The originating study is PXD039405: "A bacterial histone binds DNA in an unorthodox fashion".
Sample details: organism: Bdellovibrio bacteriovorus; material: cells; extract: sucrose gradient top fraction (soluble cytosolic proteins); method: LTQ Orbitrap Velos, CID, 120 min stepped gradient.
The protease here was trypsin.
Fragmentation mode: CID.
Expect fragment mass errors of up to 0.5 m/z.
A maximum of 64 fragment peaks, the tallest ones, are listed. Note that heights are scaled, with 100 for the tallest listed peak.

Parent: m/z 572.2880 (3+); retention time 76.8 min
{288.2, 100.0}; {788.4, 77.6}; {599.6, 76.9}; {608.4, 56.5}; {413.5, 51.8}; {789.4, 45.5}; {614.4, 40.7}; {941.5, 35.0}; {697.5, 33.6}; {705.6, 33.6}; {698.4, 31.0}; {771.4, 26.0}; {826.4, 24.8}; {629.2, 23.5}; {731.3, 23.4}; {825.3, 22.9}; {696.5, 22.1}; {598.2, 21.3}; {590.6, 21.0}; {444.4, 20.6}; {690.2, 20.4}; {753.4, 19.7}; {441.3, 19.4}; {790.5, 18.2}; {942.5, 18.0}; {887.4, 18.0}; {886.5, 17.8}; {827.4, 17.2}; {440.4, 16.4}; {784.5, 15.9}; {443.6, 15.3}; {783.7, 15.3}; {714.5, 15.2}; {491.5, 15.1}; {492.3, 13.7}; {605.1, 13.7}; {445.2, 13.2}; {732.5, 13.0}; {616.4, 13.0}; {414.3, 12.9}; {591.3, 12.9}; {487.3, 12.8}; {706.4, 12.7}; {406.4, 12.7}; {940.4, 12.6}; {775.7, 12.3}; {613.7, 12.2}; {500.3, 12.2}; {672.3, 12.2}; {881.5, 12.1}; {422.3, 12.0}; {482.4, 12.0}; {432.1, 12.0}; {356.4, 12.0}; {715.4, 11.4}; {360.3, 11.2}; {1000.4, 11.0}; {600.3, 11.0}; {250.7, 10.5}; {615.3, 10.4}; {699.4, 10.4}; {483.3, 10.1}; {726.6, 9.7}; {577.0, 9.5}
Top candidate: FGVRPDVDNTNPDLR
Estimated probability: 0.99
Close rivals: none close
Modified residues: none | Monoisotopic mass: 1713.8434 Da | Matched intensity: 29% | Cleavages seen: 7 of 14 | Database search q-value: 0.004 | Protein match: RNA methyltransferase (B9G79_13820, A0A1Z3NAX0) | Organism: Bdellovibrio bacteriovorus | Order not fixed by the main ion series: G2-D6, V7-D8, P12-D13, L14-R15
Explained peaks: y2 at 288.2, y4 at 500.3, b11-H2O^2 at 599.6, b11^2 at 608.4, y5 at 614.4, y5 13C at 615.3, b6 at 672.3, b13-H2O^2 at 705.6, b13^2 at 714.5, y14^2 at 784.5, b8 at 886.5, b9 at 1000.4